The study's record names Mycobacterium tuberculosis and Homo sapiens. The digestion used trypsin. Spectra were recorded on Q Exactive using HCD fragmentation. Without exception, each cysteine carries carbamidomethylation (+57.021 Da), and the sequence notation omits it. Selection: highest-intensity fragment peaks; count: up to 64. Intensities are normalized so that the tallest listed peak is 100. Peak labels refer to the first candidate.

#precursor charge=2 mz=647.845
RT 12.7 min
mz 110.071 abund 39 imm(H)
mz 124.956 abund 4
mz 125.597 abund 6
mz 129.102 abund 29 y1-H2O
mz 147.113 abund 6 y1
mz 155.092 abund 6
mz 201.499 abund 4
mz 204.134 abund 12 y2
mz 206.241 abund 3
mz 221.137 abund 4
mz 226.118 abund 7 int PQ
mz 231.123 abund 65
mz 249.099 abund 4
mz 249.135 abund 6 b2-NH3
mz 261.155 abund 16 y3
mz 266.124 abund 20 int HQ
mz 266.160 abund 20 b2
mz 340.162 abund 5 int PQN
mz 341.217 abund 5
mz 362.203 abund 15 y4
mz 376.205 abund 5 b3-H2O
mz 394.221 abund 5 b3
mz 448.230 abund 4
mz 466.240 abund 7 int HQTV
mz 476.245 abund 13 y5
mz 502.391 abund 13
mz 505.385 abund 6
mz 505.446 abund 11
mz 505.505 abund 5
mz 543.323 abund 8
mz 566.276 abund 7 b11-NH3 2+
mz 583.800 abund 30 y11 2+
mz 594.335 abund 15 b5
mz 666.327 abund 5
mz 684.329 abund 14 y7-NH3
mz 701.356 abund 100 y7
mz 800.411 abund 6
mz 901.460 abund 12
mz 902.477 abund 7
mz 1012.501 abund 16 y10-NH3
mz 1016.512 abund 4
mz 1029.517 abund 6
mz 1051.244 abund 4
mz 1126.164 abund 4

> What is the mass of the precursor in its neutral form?
From (m/z − 1.00728) × 2 we get 1293.675 Da.

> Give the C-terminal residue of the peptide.
K = lysine.

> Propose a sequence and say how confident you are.
KHQTVPQNTGGK (high, 99%)

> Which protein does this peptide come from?
Serotransferrin (TF, P02787, Homo sapiens), residues 553 to 564.